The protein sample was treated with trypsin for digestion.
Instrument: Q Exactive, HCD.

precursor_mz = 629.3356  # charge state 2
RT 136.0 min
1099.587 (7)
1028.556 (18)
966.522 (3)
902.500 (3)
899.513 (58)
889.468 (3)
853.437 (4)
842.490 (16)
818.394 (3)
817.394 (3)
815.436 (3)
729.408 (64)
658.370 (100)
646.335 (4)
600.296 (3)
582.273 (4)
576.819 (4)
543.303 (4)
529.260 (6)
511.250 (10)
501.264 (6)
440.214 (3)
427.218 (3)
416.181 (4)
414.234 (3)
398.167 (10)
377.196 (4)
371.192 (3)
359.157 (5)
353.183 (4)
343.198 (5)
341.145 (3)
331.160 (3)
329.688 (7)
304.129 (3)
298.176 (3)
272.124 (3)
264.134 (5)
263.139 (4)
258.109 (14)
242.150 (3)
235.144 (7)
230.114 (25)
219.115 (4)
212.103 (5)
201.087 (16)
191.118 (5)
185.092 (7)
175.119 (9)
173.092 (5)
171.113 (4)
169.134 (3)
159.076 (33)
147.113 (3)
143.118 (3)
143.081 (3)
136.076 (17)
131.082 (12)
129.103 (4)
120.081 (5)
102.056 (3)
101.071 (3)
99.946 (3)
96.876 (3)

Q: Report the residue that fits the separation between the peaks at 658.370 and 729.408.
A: Subtraction gives 71.038, which matches the residue mass of alanine (A) (71.037).

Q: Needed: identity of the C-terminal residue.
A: R = arginine.

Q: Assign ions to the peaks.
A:
ion	m/z
y1 +R	175.119
y3 +MA	377.196
y6 +PAL	658.370
y6++	329.688
y7 +A	729.408
y8 +L	842.490
y9 +G	899.513
y10 +E	1028.556
y11 +A	1099.587
b2 +SA	159.076
b3 +A	230.114
b4 +E	359.157
b5 +G	416.181
b6 +L	529.260
b7 +A	600.296
y12-H2O++	576.819
b3-H2O	212.103
b4-H2O	341.145
b5-H2O	398.167
b6-H2O	511.250
a2	131.082
a4	331.160
a6	501.264
int. AA	143.081
int. GL-CO	143.118
int. GL	171.113
int. AE-CO	173.092
int. AE	201.087
int. GLA	242.150
int. AEG	258.109
int. AAE	272.124
int. AEGL	371.192
immonium E	102.056

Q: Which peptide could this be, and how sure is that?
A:
* SAAEGLAPALMAR (99%)

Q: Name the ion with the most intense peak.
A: m/z 658.370 is identified as y6, representing the last 6 residues (PALMAR), charge 1+.

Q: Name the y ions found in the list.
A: y1, y3, y6, y7, y8, y9, y10 and y11.

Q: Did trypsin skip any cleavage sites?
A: No, none.

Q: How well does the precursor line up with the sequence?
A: The error is +1.5 ppm, given a calculated m/z of 629.3346.